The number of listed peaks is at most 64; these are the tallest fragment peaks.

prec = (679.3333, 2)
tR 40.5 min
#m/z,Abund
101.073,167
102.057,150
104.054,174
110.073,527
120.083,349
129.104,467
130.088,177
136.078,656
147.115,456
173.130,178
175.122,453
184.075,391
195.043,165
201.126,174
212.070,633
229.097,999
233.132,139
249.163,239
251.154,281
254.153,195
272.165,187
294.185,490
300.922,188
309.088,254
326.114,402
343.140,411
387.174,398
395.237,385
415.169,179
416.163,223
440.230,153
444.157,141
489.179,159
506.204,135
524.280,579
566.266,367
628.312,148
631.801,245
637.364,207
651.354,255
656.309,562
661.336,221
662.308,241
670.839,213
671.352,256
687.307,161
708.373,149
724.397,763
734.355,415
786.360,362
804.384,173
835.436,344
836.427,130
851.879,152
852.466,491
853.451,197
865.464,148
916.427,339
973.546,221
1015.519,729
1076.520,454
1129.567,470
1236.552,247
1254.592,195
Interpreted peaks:
229.10  b(2)
724.40  y(6)
1015.52  y(8)
136.08  imm. Y
212.07  b(2)-NH3
524.28  y(4)
852.47  y(7)
294.19  y(2)
1129.57  y(9)
129.10  y(1)-H2O
147.12  y(1)
343.14  b(3)
326.11  b(3)-NH3
395.24  y(3)
120.08  imm. F
835.44  y(7)-NH3
637.36  y(5)
130.09  y(1)-NH3
101.07  imm. Q
489.18  b(4)-NH3
102.06  imm. E
506.20  b(4)
Top candidate: NNNYQSIETFK (99%)
PTMs: none
Molecular formula: C59H88N16O21
Calculated monoisotopic mass: 1356.6310 Da
Error: +15.5 ppm
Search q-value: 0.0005
Protein match: Ribonuclease G (BTBSAS_190012, A0A1D2LAE1)
Residues: 72-82
Order not fixed by the main ion series: none

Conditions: The proteins underwent trypsin digestion. Mass spectrometer Q Exactive HF-X, fragmentation HCD.